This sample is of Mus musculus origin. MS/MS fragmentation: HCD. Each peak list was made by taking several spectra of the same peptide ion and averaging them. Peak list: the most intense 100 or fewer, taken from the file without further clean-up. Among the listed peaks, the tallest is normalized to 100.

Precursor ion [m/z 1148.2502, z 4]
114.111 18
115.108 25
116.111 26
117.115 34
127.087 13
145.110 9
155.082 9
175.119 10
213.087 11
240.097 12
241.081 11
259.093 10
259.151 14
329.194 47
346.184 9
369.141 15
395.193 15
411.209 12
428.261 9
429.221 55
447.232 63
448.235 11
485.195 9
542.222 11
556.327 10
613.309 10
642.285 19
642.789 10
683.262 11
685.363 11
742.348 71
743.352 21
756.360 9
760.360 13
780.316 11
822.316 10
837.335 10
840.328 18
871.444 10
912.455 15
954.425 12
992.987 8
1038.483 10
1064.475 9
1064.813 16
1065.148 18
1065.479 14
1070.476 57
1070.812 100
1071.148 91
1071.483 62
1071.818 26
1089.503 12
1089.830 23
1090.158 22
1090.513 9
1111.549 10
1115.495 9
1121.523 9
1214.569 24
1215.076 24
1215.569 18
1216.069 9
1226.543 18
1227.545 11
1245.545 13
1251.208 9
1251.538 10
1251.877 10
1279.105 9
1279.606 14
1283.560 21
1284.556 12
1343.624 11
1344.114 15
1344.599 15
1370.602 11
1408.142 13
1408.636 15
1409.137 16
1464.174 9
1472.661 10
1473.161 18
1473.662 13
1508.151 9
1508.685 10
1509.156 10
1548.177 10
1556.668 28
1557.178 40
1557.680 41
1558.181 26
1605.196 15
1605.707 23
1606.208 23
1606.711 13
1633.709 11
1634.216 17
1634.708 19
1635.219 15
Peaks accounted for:
mz,ion
756.36,y6
912.46,y8 +GV
1111.55,y10 +AQ
1121.52,y19(2+)
1214.57,y21(2+) +GE
1279.11,y22(2+) +E
1343.62,y23(2+) +E
1408.14,y24(2+) +E
1472.66,y25(2+) +E
1508.15,y26(2+) +A
1556.67,y27(2+) +P
1605.20,y28(2+) +P
1070.48,y28(3+)
1633.71,y29(2+) +G
1089.50,y29(3+)
259.15,b1 +[+144.1021]-N
346.18,b2 +S
447.23,b3 +T
840.33,b6 +PS[+79.9663]E
1464.17,y25-17(2+)
1548.18,y27-17(2+)
429.22,b3-18
613.31,b5-98
742.35,b6-98
822.32,b6-18
954.43,b8-98
1226.54,b11-98
1283.56,b12-98
127.09,int. GP-28
155.08,int. GP
213.09,int. PD
241.08,int. EE-18
259.09,int. EE
395.19,int. PPAE
485.20,int. PDSGQ
542.22,int. PDSGQG
145.11,intact tag
114.11,tag reporter
115.11,tag reporter
116.11,tag reporter
117.12,tag reporter
448.24,b3+i
743.35,b6-98+i
1070.81,y28(3+)+i
1071.15,y28(3+)+2i
1071.48,y28(3+)+3i
1089.83,y29(3+)+i
1090.16,y29(3+)+2i
1215.08,y21(2+)+i
1215.57,y21(2+)+2i
1216.07,y21(2+)+3i
1227.55,b11-98+i
1279.61,y22(2+)+i
1284.56,b12-98+i
1344.11,y23(2+)+i
1344.60,y23(2+)+2i
1408.64,y24(2+)+i
1409.14,y24(2+)+2i
1473.16,y25(2+)+i
1473.66,y25(2+)+2i
1557.18,y27(2+)+i
1557.68,y27(2+)+2i
1558.18,y27(2+)+3i
1605.71,y28(2+)+i
1606.21,y28(2+)+2i
1606.71,y28(2+)+3i
1634.22,y29(2+)+i
1634.71,y29(2+)+2i
1635.22,y29(2+)+3i
Shortlist: {"[+144.1021]-NSTPS[+79.9663]EPDSGQGPPAEEEEGEEEAAK[+144.1021]EEAEAQGVRDHESL": "fairly high", "[+144.1021]-NST[+79.9663]PSEPDSGQGPPAEEEEGEEEAAK[+144.1021]EEAEAQGVRDHESL": "very low"}
Positional isomers that this scan does not fully resolve.
Elemental formula: C178[13C]6H286N51[15N]2O82P; Explained intensity: 79%; Backbone bonds with an ion: 17 of 39; Protein: Hepatoma-derived growth factor (Hdgf, P51859); Residues: 198-237; Organism: Mus musculus